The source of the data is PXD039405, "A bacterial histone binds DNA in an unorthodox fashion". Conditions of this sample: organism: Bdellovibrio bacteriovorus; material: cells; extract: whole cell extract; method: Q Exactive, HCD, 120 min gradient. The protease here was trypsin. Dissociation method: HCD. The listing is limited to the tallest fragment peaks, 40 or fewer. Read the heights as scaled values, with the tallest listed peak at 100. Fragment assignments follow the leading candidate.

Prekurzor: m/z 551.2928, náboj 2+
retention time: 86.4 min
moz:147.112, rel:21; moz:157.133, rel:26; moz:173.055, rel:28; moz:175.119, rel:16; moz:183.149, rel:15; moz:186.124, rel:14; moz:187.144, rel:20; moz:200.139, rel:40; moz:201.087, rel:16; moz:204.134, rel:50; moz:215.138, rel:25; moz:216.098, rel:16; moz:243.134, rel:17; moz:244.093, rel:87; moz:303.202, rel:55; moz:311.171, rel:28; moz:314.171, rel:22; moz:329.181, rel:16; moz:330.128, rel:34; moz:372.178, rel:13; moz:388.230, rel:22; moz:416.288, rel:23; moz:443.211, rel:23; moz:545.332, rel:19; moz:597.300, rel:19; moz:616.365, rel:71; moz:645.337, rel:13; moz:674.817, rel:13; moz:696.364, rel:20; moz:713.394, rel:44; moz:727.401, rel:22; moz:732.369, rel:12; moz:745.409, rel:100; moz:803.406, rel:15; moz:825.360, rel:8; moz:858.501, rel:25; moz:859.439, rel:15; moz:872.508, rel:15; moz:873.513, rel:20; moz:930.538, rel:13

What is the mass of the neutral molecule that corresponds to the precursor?
In daltons, 1100.571, from (m/z − 1.00728) × 2.

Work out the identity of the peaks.
147.112 y1
173.055 b2
186.124 y2-H2O
201.087 internal-EA
204.134 y2
215.138 internal-LE-CO
216.098 a3
243.134 internal-LE
244.093 b3
303.202 y3
314.171 internal-ALE
330.128 internal-EAE
416.288 y4
443.211 internal-LEAE
545.332 y5
616.365 y6
727.401 y7-H2O
745.409 y7
858.501 y8

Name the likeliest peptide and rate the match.
GDALEAEIVGK
Confidence: very strong